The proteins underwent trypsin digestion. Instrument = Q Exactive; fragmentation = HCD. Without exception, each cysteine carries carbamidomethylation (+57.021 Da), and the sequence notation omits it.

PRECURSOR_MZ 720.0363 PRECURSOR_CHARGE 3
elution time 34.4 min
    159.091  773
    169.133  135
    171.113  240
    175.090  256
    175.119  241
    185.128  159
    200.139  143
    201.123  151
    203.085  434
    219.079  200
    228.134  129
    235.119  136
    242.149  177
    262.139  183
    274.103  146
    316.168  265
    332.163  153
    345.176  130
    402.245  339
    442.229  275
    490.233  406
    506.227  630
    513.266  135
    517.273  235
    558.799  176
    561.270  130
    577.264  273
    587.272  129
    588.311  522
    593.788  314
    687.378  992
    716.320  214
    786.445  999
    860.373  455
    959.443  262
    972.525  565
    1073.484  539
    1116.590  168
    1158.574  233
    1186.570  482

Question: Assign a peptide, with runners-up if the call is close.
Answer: RDESVESGVNLWVVADNIR, very strong

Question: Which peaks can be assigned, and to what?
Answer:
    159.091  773 [W immonium]
    169.133  135 [unassigned]
    171.113  240 [int VA]
    175.090  256 [unassigned]
    175.119  241 [y1]
    185.128  159 [unassigned]
    200.139  143 [int NL-CO]
    201.123  151 [unassigned]
    203.085  434 [unassigned]
    219.079  200 [unassigned]
    228.134  129 [int NL]
    235.119  136 [unassigned]
    242.149  177 [unassigned]
    262.139  183 [unassigned]
    274.103  146 [int ESG]
    316.168  265 [unassigned]
    332.163  153 [unassigned]
    345.176  130 [unassigned]
    402.245  339 [y3]
    442.229  275 [unassigned]
    490.233  406 [unassigned]
    506.227  630 [unassigned]
    513.266  135 [unassigned]
    517.273  235 [y4]
    558.799  176 [unassigned]
    561.270  130 [unassigned]
    577.264  273 [unassigned]
    587.272  129 [b5]
    588.311  522 [y5]
    593.788  314 [b11^2]
    687.378  992 [y6]
    716.320  214 [b6]
    786.445  999 [y7]
    860.373  455 [b8]
    959.443  262 [b9]
    972.525  565 [y8]
    1073.484  539 [b10]
    1116.590  168 [unassigned]
    1158.574  233 [a11]
    1186.570  482 [b11]

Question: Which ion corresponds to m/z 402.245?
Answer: The signal at m/z 402.245 corresponds to y3, namely the last 3 residues (NIR), charge 1+.

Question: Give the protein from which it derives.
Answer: Aspartate-semialdehyde dehydrogenase (asd, A3DE16, Acetivibrio thermocellus), residues 294 to 312 (other genes whose proteins hold it: 1).